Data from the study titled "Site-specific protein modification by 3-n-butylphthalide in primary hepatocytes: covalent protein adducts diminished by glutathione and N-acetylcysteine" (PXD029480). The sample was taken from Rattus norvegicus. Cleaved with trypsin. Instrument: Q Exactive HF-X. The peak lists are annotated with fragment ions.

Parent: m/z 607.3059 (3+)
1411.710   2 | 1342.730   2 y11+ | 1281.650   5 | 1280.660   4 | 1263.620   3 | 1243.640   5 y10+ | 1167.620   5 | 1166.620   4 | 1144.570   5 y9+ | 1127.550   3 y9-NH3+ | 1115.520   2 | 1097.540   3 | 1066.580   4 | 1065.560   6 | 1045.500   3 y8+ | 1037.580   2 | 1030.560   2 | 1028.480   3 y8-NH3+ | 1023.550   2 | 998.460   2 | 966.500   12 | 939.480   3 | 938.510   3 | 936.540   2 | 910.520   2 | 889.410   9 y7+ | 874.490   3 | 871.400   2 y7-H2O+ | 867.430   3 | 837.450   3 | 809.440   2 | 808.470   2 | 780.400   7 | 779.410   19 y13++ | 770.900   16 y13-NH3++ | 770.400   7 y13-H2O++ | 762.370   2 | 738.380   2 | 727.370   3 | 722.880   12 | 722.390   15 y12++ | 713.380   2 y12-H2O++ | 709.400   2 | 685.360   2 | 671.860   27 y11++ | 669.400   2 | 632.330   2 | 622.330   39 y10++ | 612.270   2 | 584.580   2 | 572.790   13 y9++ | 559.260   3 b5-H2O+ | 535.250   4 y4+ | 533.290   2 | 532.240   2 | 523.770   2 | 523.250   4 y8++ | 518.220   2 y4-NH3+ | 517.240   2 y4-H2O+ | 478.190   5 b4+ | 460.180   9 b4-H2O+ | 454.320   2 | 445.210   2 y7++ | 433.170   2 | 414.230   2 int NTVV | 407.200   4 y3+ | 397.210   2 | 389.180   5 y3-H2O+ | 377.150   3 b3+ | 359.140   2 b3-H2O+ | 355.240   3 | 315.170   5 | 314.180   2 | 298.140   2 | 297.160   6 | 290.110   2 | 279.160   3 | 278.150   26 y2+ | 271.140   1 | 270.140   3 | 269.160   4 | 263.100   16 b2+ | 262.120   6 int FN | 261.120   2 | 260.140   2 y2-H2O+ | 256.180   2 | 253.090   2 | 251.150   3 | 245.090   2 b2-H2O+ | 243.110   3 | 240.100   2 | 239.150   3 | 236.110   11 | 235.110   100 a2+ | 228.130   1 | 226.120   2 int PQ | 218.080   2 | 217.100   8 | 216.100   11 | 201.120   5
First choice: DFNTVVVRPQEQEMK (0.99)
Modified residues: none; Theoretical neutral mass: 1818.8934 Da; Backbone bonds with an ion: 10 of 14; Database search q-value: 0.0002; Source protein: Glycine N-acyltransferase (Glyat, Q5PQT3); Location: 52-66; Protein's organism: Rattus norvegicus